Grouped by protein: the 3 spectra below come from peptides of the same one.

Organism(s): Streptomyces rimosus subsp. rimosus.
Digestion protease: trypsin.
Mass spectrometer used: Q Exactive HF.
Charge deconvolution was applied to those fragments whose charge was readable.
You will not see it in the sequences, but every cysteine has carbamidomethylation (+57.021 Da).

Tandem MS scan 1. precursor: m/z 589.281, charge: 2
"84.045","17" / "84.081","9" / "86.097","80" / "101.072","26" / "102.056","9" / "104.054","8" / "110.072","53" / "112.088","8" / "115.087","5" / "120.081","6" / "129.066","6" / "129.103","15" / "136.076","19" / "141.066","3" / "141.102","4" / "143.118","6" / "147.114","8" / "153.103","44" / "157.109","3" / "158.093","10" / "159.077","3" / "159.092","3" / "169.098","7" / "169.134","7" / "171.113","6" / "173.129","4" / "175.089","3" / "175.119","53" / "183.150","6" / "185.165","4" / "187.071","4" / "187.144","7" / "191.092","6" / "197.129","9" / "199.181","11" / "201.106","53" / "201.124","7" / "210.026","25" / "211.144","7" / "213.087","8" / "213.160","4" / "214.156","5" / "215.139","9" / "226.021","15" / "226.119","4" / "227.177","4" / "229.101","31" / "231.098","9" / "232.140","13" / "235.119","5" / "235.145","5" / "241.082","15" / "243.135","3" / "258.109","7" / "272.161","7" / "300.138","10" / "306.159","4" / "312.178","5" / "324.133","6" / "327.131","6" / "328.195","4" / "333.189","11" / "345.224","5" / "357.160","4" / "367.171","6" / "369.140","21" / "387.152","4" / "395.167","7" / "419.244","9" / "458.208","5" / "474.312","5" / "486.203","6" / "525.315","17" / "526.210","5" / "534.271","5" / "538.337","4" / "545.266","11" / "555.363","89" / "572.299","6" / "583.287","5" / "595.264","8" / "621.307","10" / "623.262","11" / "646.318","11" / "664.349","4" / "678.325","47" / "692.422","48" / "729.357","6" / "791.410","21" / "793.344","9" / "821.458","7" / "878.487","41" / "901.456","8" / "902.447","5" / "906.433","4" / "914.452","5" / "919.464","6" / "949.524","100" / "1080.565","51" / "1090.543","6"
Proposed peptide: EEQLGSDIMR (very high)
Peak assignments:
175.119,y1
306.159,y2
419.244,y3
534.271,y4
621.307,y5
678.325,y6
791.410,y7
919.464,y8
387.152,b3
157.109,y1-H2O
158.093,y1-NH3
901.456,y8-H2O
902.447,y8-NH3
241.082,b2-H2O
369.140,b3-H2O
102.056,a1
231.098,a2
84.045,E-H2O immonium
86.097,L/I immonium
101.072,Q immonium
104.054,M immonium
112.088,R-NH3 immonium

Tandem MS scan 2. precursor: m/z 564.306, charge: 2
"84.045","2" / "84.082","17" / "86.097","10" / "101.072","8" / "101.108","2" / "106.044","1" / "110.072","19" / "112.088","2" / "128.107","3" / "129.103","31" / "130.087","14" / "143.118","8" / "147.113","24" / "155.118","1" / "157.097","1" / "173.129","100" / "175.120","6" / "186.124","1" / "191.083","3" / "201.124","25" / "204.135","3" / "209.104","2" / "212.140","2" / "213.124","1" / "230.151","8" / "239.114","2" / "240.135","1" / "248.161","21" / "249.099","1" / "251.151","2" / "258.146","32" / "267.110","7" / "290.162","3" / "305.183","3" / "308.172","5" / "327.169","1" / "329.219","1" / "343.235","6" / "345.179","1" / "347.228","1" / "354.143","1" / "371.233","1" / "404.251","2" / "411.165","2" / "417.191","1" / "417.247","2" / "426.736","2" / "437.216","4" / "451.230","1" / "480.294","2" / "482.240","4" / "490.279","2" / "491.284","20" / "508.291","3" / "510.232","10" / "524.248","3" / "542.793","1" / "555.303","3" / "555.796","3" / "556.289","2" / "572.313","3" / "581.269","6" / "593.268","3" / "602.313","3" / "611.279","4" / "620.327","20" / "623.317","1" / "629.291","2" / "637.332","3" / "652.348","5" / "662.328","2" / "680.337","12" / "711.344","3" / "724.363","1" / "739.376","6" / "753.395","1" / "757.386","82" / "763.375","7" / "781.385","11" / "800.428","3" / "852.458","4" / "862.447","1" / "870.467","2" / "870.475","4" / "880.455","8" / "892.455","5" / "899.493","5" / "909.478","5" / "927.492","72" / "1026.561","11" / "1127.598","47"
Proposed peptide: TVGIHESGVTK (very high)
Peak assignments:
147.113,y1
248.161,y2
347.228,y3
404.251,y4
491.284,y5
620.327,y6
757.386,y7
870.467,y8
927.492,y9
1026.561,y10
201.124,b2
258.146,b3
371.233,b4
508.291,b5
637.332,b6
724.363,b7
781.385,b8
880.455,b9
129.103,y1-H2O
130.087,y1-NH3
329.219,y3-H2O
602.313,y6-H2O
739.376,y7-H2O
852.458,y8-H2O
426.736,y8-H2O(2+)
909.478,y9-H2O
240.135,b3-H2O
490.279,b5-H2O
763.375,b8-H2O
862.447,b9-H2O
173.129,a2
230.151,a3
343.235,a4
480.294,a5
753.395,a8
555.303,p-H2O(2+)
555.796,p-NH3(2+)
157.097,int. VG
239.114,int. HE-CO
249.099,int. HE-H2O
251.151,int. IH
267.110,int. HE
308.172,int. GIH
345.179,int. SGVT
354.143,int. HES
411.165,int. HESG
437.216,int. GIHE
84.045,E-H2O immonium
84.082,K-NH3 immonium
86.097,L/I immonium
101.108,K immonium
110.072,H immonium

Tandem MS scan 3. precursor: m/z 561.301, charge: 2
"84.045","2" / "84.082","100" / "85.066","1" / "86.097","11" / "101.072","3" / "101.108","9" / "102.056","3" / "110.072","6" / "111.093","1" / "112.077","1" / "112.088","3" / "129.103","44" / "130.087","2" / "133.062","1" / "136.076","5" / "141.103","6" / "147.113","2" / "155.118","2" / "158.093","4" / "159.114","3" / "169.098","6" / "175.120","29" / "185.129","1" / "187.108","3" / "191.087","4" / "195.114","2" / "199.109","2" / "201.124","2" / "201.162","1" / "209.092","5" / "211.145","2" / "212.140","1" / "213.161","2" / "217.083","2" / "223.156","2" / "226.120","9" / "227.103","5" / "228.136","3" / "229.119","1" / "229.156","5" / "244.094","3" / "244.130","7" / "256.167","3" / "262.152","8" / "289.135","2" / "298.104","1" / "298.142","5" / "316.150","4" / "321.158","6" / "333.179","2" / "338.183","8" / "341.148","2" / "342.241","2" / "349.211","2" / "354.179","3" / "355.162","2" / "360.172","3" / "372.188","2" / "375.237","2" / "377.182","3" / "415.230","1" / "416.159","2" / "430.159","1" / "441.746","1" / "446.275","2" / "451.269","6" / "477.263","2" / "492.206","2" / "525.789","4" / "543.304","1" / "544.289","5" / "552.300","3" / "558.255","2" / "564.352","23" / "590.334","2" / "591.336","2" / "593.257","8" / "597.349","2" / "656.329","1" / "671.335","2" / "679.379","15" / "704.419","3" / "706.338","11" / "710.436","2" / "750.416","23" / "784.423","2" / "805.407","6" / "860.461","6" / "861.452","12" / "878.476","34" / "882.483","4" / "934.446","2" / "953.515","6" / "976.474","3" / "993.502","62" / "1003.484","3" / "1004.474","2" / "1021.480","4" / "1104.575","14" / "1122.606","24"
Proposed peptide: KDQADLIYR (very high)
Peak assignments:
175.120,y1
338.183,y2
451.269,y3
564.352,y4
679.379,y5
750.416,y6
878.476,y7
993.502,y8
244.130,b2
372.188,b3
558.255,b5
671.335,b6
784.423,b7
158.093,y1-NH3
321.158,y2-NH3
860.461,y7-H2O
861.452,y7-NH3
976.474,y8-NH3
226.120,b2-H2O
227.103,b2-NH3
354.179,b3-H2O
355.162,b3-NH3
101.108,a1
552.300,p-H2O(2+)
201.124,int. DL-CO
229.119,int. DL
244.094,int. DQ
430.159,int. DQAD
84.045,Q-NH3 immonium
84.082,K-NH3 immonium
86.097,L/I immonium
101.072,Q immonium
112.088,R-NH3 immonium
136.076,Y immonium

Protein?
Protein translocase subunit SecA (secA, A0ABY3Z7G9).

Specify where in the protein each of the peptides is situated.
TVGIHESGVTK (270-280), KDQADLIYR (413-421), EEQLGSDIMR (760-769).

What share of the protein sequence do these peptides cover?
Of the 942 residues in the protein, the peptides cover 30, or 3%.